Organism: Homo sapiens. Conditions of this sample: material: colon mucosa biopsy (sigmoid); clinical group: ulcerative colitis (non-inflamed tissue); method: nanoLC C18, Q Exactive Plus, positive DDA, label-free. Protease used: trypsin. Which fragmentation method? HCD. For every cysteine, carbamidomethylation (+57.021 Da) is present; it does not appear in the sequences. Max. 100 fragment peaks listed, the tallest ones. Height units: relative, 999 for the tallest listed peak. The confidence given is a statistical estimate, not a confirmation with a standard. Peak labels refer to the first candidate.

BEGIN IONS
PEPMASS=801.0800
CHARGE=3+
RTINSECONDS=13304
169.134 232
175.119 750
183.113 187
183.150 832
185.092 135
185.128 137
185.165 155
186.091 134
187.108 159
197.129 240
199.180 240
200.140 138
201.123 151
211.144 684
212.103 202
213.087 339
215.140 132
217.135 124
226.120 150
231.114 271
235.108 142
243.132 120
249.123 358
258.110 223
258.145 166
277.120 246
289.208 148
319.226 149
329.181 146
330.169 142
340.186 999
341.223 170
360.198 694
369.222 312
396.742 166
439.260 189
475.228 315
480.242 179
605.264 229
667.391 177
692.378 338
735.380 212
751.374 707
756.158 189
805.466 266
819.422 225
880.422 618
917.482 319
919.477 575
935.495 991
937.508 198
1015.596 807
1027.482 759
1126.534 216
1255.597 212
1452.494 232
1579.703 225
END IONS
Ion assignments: 175.119 = y1+, 360.198 = y3+, 475.228 = y4+, 751.374 = y6+, 880.422 = y7+, 1027.482 = y8+, 1255.597 = y10+, 735.380 = b6+, 935.495 = b8+, 605.264 = b5-NH3+, 917.482 = b8-H2O+, 340.186 = internal-PLE
Shortlist:
1) QQLHDITVPLEVFEYIDQGR at M+1 | 90%
Matched intensity: 38%; Precursor neutral mass: 2400.218 Da (M+1 peak)